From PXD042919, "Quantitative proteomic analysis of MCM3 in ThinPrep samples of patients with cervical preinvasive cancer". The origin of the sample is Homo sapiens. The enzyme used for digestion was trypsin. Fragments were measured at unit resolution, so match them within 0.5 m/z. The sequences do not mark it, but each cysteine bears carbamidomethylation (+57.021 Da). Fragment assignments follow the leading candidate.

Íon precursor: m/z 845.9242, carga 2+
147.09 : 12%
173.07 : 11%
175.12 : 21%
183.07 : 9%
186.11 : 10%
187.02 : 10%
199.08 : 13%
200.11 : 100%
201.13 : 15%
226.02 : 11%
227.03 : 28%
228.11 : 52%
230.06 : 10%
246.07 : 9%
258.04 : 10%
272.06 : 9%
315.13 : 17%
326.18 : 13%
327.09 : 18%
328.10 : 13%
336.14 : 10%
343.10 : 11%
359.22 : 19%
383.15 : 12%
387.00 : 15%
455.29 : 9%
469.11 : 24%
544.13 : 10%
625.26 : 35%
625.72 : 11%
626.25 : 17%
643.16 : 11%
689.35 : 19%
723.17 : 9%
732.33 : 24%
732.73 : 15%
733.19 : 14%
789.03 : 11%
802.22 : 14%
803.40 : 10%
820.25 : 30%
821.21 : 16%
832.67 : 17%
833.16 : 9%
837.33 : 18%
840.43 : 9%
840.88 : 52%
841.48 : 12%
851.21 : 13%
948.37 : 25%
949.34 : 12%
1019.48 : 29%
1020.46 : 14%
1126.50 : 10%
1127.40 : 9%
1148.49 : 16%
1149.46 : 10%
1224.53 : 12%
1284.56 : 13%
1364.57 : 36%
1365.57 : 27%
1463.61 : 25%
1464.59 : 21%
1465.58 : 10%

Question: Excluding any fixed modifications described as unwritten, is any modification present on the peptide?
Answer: None.

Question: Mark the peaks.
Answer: 175.12 = y1+, 246.07 = y2+, 359.22 = y3+, 689.35 = y6+, 820.25 = y7+, 948.37 = y8+, 1019.48 = y9+, 1148.49 = y10+, 625.26 = y11++, 1364.57 = y12+, 1463.61 = y13+, 732.33 = y13++, 789.03 = y14++, 228.11 = b2+, 327.09 = b3+, 200.11 = a2+, 821.21 = y7+ iso1, 949.34 = y8+ iso1, 1020.46 = y9+ iso1, 1149.46 = y10+ iso1, 1365.57 = y12+ iso1, 1464.59 = y13+ iso1

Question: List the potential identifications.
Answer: NIVDTEAKMQSDLAR 99%

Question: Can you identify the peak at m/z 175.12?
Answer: The peak at m/z 175.12 belongs to y1+, i.e. the last residue (R), charge 1+.

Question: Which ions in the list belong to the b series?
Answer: b2 and b3.

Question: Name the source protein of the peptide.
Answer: Periplakin (PPL, O60437), residues 44 to 58.